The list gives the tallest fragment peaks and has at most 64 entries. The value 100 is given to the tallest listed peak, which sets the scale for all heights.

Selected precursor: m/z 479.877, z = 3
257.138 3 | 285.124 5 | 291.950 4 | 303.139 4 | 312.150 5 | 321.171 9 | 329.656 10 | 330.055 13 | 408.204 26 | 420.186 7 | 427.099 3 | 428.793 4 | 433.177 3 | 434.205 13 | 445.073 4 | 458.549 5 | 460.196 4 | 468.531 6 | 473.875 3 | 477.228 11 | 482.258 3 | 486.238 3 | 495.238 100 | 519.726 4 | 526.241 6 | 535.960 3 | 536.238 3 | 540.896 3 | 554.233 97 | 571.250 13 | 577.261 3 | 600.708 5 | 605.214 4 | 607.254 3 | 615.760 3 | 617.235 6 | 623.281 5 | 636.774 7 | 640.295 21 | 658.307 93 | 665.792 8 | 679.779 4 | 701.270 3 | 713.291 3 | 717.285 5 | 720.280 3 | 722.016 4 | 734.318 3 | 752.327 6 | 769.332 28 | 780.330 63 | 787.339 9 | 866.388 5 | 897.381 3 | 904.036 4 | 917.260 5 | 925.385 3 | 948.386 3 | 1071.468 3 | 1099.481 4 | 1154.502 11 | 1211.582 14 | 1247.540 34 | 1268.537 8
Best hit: FHPDGPEYSSSSK, 0.99
Chemical formula: C63H88N16O23; Monoisotopic mass: 1436.6208 Da; Explained intensity: 66%; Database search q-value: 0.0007; Precursor neutral mass: 1436.609 Da; Peptide ends: one end was not made by the enzyme; Residues whose order the peaks leave open: F1-H2, P3-G5, S11-K13
Peak labels:
257.138,a2
321.171,y3
329.656,y6++
408.204,y4
473.875,precursor-H2O+++
477.228,y5-H2O
495.238,y5
519.726,y10-H2O++
526.241,a5
554.233,b5
577.261,y11++
636.774,y12-H2O++
640.295,y6-H2O
658.307,y6
752.327,a7
769.332,y7-H2O
780.330,b7
787.339,y7
866.388,y8-H2O
925.385,b8-H2O

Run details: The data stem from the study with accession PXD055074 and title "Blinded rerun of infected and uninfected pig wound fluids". Sample origin: Sus scrofa domesticus. The proteins had been digested by trypsin. Tandem mass spectra were obtained on timsTOF HT.